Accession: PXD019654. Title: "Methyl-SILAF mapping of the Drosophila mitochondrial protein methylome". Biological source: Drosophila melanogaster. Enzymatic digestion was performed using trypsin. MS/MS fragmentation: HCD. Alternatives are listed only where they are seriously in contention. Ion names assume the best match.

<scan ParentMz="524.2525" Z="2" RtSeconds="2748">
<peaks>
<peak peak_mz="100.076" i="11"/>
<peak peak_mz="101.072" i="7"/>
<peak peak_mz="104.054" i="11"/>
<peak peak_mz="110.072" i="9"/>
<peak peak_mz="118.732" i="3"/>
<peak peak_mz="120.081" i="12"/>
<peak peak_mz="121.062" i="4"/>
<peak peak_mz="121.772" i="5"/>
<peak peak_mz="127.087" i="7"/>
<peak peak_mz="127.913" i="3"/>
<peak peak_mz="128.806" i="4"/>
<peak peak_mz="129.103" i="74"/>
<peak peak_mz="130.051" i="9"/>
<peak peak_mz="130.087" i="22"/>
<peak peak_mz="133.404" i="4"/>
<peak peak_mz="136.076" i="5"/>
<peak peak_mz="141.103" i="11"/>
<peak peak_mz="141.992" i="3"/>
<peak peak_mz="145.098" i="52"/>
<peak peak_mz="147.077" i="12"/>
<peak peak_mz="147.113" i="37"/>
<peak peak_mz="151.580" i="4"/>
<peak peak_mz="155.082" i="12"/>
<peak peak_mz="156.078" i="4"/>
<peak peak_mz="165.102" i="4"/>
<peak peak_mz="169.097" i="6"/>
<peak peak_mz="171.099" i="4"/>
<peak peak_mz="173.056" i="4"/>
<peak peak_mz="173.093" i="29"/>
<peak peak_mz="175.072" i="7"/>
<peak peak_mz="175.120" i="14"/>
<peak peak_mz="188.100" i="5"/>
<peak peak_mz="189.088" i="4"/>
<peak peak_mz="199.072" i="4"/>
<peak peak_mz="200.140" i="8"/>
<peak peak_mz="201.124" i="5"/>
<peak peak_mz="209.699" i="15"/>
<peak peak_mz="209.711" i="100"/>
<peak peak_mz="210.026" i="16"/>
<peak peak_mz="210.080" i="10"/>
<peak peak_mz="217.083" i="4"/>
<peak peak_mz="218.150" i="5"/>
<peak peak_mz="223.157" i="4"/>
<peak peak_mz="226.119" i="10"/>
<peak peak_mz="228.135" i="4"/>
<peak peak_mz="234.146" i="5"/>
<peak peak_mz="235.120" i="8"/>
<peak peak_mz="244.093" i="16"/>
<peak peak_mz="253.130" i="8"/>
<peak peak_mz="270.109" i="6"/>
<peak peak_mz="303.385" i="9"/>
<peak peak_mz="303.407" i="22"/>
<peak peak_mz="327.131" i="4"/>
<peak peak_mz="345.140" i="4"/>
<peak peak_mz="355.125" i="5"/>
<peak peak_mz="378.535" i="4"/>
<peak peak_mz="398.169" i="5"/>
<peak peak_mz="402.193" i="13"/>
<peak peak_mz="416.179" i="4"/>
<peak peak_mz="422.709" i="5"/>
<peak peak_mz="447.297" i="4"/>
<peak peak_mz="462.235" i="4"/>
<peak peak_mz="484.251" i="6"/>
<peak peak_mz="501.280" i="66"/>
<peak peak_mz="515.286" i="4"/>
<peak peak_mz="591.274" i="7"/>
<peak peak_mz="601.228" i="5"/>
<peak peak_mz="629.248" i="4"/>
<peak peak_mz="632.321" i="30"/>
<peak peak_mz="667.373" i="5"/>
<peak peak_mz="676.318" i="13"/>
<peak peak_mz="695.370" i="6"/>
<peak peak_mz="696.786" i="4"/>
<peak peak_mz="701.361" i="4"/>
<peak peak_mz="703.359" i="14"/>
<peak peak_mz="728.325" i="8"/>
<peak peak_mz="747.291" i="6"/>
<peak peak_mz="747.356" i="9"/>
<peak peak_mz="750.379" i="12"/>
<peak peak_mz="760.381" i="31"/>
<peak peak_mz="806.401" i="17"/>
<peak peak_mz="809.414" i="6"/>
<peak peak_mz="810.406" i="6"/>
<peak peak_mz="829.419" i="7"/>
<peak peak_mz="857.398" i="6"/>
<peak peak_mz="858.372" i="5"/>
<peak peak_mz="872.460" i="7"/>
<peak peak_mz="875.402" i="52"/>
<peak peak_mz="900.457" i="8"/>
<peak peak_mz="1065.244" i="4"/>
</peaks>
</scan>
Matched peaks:
mz,ion
175.12,y(1)
501.28,y(4)
632.32,y(5)
703.36,y(6)
760.38,y(7)
875.40,y(8)
173.09,b(2)
345.14,b(4)
416.18,b(5)
484.25,y(4)-NH3
857.40,y(8)-H2O
155.08,b(2)-H2O
270.11,b(3)-H2O
327.13,b(4)-H2O
398.17,b(5)-H2O
145.10,a(2)
244.09,int. DGA
101.07,imm Q
104.05,imm M
Possible sequences: {"ATDGAMPQTR": "near certain"}
Mods: none
Formula: C41H70N14O16S
Calculated mass: 1046.4815 Da
Precursor mass error: +8.5 ppm
Intensity explained: 35%
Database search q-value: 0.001
Termini: one end was not made by the enzyme